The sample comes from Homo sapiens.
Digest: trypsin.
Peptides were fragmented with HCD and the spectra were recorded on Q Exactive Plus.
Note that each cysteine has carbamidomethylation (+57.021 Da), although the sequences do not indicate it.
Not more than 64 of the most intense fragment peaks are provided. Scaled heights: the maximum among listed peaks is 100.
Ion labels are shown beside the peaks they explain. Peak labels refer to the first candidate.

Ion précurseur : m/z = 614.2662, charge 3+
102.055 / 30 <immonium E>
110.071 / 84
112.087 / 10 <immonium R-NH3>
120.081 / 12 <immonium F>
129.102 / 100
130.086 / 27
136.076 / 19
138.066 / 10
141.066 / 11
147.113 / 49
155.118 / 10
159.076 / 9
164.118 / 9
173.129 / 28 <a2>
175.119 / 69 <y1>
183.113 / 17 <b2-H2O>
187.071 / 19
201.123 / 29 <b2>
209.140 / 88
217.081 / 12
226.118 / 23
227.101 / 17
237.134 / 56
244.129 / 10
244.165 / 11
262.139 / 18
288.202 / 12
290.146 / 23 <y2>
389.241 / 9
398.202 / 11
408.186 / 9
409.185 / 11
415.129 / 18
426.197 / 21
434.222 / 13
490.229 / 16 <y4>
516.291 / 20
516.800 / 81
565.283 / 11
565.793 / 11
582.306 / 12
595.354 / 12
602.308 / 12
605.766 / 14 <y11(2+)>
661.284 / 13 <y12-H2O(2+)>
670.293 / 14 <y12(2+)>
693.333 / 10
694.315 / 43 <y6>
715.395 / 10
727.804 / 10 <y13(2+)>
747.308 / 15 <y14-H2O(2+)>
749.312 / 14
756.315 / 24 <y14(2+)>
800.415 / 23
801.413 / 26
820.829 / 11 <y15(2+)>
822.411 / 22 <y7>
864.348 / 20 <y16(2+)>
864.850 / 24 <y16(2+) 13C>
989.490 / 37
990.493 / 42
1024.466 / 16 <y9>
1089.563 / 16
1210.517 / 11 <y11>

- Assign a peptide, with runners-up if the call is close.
    LSEGDEGESDKGFAEDR, probability 99%
Another precursor seems to contribute: HVGDLGNVTADK/2 at m/z 613.31, with 147.113 is y1; 237.134 is b2; 262.139 is y2; 409.185 is b4; 434.222 is y4; 693.333 is b7; 989.490 is y10